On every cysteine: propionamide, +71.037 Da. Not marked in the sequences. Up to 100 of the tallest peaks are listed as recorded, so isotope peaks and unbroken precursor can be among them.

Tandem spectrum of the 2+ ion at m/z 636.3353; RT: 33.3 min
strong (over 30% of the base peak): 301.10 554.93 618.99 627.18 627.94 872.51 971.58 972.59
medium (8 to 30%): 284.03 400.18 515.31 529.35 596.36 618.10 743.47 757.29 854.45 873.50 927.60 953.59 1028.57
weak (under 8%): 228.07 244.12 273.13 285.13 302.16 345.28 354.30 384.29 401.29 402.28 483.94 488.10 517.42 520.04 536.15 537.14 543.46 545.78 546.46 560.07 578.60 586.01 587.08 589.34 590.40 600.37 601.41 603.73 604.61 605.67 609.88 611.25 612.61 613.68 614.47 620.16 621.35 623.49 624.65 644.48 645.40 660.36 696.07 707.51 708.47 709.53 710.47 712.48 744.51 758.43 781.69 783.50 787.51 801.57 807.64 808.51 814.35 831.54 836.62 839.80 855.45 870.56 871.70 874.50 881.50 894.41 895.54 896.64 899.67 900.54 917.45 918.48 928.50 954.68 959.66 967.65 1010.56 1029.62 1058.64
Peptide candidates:
1. YHVEVEIGTPK (prob. 0.99)
Modified residues: none; Molecular formula: C58H90N14O18; Matched intensity: 65%; Backbone bonds with an ion: 9 of 10
Peak labels: 244.12 = y2, 273.13 = a2, 301.10 = b2, 345.28 = y3, 384.29 = y4-H2O, 400.18 = b3, 401.29 = b3 M+1, 515.31 = y5, 529.35 = b4, 554.93 = y10^2, 627.18 = parent-H2O^2, 644.48 = y6, 645.40 = y6 M+1, 743.47 = y7, 744.51 = y7 M+1, 757.29 = b6, 758.43 = b6 M+1, 854.45 = y8-H2O, 870.56 = b7, 871.70 = b7 M+1, 872.51 = y8, 873.50 = y8 M+1, 927.60 = b8, 928.50 = b8 M+1, 953.59 = y9-H2O, 971.58 = y9, 972.59 = y9 M+1, 1010.56 = b9-H2O, 1028.57 = b9, 1029.62 = b9 M+1

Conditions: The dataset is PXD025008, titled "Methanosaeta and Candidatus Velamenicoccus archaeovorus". Sample details: run type: fraction series; organism: Methanosaeta and Candidatus Velamenicoccus archaeovorus (enrichment culture); material: cells; medium: methanogenic medium with limonene as carbon source; extract: 10 000 S pellet (10kS cells); fraction: gel slice 02. Proteins were proteolysed with trypsin. The peptide ions were fragmented by CID; the mass spectrometer was LTQ Orbitrap Velos. Low-resolution MS/MS; allow 0.5 m/z on fragment masses.